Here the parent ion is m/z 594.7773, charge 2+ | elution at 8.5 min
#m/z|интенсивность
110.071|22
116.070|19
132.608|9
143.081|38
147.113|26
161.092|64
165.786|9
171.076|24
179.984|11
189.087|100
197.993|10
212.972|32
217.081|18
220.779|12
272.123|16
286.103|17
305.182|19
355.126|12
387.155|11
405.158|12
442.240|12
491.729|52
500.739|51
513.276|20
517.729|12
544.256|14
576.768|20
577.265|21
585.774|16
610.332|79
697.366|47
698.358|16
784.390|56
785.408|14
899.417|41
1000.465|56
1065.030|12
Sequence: TSTDSSPAHASK (confident, 99%)
PTMs: none
Elemental formula: C47H77N15O21
Calculated monoisotopic mass: 1187.5418 Da
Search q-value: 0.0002
Observed mass: 1187.540 Da
Peptide ends: one end was not made by the enzyme
Interpreted peaks:
- b(2), 189.087
- y(6), 610.332
- a(2), 161.092
- y(8), 784.390
- y(10), 1000.465
- y(10)-H2O^2, 491.729
- y(10)^2, 500.739
- y(7), 697.366
- y(9), 899.417
- y(1), 147.113
- b(2)-H2O, 171.076
- immonium H, 110.071
- y(5), 513.276
- y(3), 305.182
- internal-TD, 217.081
- precursor-H2O^2, 585.774
- b(3)-H2O, 272.123
- y(11)^2, 544.256
- y(4), 442.240
- b(4), 405.158
- b(4)-H2O, 387.155

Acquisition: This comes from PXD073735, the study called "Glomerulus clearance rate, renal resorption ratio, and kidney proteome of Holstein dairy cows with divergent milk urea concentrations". Biological source: Bos taurus. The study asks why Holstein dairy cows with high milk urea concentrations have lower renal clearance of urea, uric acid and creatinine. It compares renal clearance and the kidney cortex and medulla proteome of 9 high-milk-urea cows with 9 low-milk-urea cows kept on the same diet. Digested with trypsin. Tandem mass spectra were obtained on Q Exactive HF.